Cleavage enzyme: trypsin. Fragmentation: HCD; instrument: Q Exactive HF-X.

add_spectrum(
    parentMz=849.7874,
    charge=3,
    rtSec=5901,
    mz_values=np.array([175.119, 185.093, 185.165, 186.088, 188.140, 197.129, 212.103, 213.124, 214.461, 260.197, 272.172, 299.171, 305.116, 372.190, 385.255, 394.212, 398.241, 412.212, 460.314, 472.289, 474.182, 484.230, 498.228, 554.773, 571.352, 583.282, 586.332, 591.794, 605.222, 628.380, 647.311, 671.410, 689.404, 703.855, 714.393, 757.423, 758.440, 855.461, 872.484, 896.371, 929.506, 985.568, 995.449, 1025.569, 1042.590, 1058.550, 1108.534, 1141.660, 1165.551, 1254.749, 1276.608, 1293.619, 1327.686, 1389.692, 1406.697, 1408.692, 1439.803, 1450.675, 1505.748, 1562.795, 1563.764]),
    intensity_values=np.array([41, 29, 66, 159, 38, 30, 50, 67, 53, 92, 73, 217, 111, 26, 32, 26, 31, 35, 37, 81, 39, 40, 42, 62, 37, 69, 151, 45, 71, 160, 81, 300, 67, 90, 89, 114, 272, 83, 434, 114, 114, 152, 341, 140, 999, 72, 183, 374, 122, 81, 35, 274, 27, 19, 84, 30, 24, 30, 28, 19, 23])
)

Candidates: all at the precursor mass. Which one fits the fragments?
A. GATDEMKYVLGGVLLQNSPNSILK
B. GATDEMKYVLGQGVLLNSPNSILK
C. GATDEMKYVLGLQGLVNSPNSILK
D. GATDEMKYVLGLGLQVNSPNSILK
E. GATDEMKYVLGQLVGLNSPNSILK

E = GATDEMKYVLGQLVGLNSPNSILK. Per candidate, the matched b and y ions number 15 for A, 20 for B, 18 for C, 15 for D and 25 for E.

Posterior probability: 99%
Interpreted peaks: int. SP at 185.093; int. GQ at 186.088; b3-H2O+ at 212.103; y2+ at 260.197; int. LGQ at 299.171; int. GLNS at 372.190; int. VLGQ at 398.241; y4+ at 460.314; b5+ at 474.182; b9++ at 498.228; b10++ at 554.773; b11++ at 583.282; b6+ at 605.222; b12++ at 647.311; y6+ at 671.410; b13++ at 703.855; y7+ at 758.440; y8-NH3+ at 855.461; y8+ at 872.484; b8+ at 896.371; y9+ at 985.568; b9+ at 995.449; y10-NH3+ at 1025.569; y10+ at 1042.590; b10+ at 1108.534; y11+ at 1141.660; b11+ at 1165.551; y12+ at 1254.749; b12+ at 1293.619; b13+ at 1406.697; y14+ at 1439.803; b14+ at 1505.748; b15+ at 1562.795